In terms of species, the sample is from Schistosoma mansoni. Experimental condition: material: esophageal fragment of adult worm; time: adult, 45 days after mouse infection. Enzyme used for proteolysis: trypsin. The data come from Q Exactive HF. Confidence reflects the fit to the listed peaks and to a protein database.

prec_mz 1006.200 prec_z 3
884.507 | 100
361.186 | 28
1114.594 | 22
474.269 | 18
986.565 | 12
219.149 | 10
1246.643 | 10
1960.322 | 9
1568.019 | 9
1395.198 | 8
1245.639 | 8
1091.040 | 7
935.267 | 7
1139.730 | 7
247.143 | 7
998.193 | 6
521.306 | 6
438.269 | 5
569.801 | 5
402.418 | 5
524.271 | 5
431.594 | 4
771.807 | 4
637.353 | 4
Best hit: FVNIVEPVYATPAVGLTMETPPLTDITK (60%); or other (40%)
Observed mass: 3015.578 Da
Assigned peaks:
- a2, 219.149
- b2, 247.143
- b3, 361.186
- internal PAVGL, 438.269
- b4, 474.269
- internal PPLTD, 524.271
- internal PPLTDI, 637.353
- y8, 884.507
- y10, 1114.594
- y11, 1245.639
- y11 13C, 1246.643